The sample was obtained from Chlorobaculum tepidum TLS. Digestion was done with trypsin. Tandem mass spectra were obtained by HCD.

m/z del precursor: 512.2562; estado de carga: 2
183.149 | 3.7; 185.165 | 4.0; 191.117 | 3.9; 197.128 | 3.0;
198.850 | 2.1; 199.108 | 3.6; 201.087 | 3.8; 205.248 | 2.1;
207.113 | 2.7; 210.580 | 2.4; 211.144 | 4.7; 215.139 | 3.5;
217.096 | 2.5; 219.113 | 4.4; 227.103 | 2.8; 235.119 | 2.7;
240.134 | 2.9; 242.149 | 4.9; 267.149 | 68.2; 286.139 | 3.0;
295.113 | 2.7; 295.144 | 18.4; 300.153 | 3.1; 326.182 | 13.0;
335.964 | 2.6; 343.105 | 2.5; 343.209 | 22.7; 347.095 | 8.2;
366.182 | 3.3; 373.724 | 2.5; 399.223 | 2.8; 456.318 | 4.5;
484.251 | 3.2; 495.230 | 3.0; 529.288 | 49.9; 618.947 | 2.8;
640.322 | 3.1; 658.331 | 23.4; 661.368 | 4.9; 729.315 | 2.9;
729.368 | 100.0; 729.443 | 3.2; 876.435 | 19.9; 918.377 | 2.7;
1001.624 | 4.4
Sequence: FFAEWPAR
P(correct): 99%
Chemical formula: C51H66N12O11; Backbone bonds with an ion: 5 of 7
Interpreted peaks: internal-FA-28 191.117, internal-AE 201.087, internal-FA 219.113, a(2) 267.149, b(2) 295.144, y(3)-17 326.182, y(3) 343.209, b(3) 366.182, y(4) 529.288, y(5)-18 640.322, y(5) 658.331, y(6) 729.368, y(7) 876.435